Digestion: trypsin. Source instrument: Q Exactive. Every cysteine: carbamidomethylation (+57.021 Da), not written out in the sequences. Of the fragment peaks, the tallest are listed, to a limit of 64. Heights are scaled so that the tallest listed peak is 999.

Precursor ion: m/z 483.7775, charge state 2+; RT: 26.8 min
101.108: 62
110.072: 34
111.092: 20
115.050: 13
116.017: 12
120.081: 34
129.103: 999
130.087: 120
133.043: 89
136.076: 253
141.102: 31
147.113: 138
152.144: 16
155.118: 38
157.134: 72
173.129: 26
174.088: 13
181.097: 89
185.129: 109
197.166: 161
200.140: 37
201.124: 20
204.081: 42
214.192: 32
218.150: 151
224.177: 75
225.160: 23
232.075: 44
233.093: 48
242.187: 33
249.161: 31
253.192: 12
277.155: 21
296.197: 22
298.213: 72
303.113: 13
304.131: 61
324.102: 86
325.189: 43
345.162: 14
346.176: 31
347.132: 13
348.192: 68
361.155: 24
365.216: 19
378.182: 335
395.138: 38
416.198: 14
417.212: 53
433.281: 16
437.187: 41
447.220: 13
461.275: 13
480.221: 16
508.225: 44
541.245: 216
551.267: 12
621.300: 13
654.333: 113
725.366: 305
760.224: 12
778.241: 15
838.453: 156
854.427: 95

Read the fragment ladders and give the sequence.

The precursor ion (m/z 483.7775, charge 2+) has a neutral mass of 965.540 Da.

y ions, from the C-terminus, starting at water plus a proton (19.018):
y1 147.113: +128.095 = K
y2 218.150: +71.037 = A
y3 378.182: +160.032 = C(+57.02)
y4 541.245: +163.063 = Y
y5 654.333: +113.088 = L/I
y6 725.366: +71.033 = A
y7 838.453: +113.087 = L/I
Last y ion to whole peptide (MH+): 128.09 = K

The peptide matched here is KLALYCAK; its mass is calculated as 965.537 Da. Telling L from I takes more than these masses.

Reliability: 99%
Annotation: a1 (101.108), y1-H2O (129.103), y1-NH3 (130.087), imm C(cam) (133.043), imm Y (136.076), y1 (147.113), int(LA-CO) (157.134), int(LA) (185.129), y2-H2O (200.140), y2-NH3 (201.124), int(CA-CO) (204.081), a2 (214.192), y2 (218.150), b2-H2O (224.177), b2-NH3 (225.160), int(CA) (232.075), b2 (242.187), int(LY-CO) (249.161), int(LY) (277.155), b3-NH3 (296.197), int(LAL) (298.213), int(YC) (324.102), int(ALY) (348.192), y3-NH3 (361.155), y3 (378.182), int(YCA) (395.138), int(LYC) (437.187), int(LALY) (461.275), int(ALYC) (508.225), y4 (541.245), y5 (654.333), y6 (725.366), y7 (838.453)